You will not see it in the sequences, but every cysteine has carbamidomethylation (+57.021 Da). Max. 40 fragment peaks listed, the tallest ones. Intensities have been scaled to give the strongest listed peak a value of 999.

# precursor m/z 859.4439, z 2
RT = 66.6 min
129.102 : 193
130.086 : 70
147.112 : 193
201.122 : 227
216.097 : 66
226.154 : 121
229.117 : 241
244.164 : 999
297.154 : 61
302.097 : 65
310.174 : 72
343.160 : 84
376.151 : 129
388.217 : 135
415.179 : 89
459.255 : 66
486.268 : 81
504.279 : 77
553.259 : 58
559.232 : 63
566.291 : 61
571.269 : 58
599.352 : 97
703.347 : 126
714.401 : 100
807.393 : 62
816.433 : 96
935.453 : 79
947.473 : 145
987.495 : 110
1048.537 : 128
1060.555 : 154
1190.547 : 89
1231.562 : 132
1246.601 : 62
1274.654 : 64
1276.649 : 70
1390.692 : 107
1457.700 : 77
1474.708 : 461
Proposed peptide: EVVNEVLQYREDPK (prob. 99%)
Mass error: +2.9 ppm; Matched intensity: 61%; Cleavages seen: 9 of 13; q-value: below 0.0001; Taxon: Sparus aurata; Neutral mass: 1716.873 Da; Stretches of unproven order: E1-V2, Y9-D12
Ion assignments: y2+ = 244.16; b12+ = 1474.71; b2+ = 229.12; a2+ = 201.12; y1-H2O+ = 129.10; y1+ = 147.11; y8+ = 1048.54; y2-H2O+ = 226.15; y11+ = 1390.69; int. VNE = 343.16; y7+ = 935.45; int. VLQY = 504.28; b3-H2O+ = 310.17; y10+ = 1276.65; y1-NH3+ = 130.09; y6+ = 807.39; b5+ = 571.27; b5-H2O+ = 553.26
Likely co-fragmented peptide: VEM(+15.99)IDEGSEPEEVIK/2 at m/z 860.40, with b3+ = 376.15; y6+ = 714.40; y9+ = 987.50; y11+ = 1231.56

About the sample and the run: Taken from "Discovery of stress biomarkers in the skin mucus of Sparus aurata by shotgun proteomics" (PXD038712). The sample was obtained from Sparus aurata. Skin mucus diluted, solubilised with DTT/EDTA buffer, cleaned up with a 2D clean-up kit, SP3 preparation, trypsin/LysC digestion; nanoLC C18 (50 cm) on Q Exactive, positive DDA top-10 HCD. The sample: material: skin mucus; treatment: hypoxia. The enzyme used for digestion was trypsin. Acquisition instrument: Q Exactive.